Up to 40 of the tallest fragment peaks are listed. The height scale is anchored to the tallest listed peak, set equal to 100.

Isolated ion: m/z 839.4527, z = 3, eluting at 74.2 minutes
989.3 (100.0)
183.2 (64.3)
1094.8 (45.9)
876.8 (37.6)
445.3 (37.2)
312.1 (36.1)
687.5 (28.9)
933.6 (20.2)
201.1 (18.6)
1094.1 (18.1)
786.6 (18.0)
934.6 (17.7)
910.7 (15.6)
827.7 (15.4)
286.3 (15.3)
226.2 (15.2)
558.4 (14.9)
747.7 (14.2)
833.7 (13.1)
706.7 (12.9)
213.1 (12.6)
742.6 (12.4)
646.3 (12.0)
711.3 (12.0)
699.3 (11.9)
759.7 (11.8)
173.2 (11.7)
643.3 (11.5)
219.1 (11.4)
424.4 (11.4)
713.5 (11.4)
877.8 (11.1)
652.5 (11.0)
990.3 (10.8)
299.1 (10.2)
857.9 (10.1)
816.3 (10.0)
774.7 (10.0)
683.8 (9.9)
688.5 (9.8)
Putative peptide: VTEPLPQPEHGVTVVFVELPNSK
Posterior probability: 99%
Molecular formula: C115H182N28O35
Matched intensity: 56%
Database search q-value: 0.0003
Protein match: methylmalonyl-CoA epimerase (epm, Q84FV9)
Taxon: Methylorubrum extorquens
Observed mass: 2515.336 Da
Matched peaks:
445.3: y4
558.4: y5
687.5: y6
786.6: y7
933.6: y8
876.8: y16^2
989.3: y18^2
1094.1: y20^2
201.1: b2
643.3: b12^2
183.2: b2-H2O
312.1: b3-H2O
173.2: a2
833.7: precursor-H2O^3
688.5: y6 iso1

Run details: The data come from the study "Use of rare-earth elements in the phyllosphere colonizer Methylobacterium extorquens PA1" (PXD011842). The sample originates from Methylorubrum extorquens PA1. Experimental condition: strain: PA1; material: bacterial cells. Proteolysis: trypsin. The instrument in this experiment was Orbitrap Fusion; ions were fragmented by HCD. Fragment masses are of low resolution, good to about 0.5 m/z.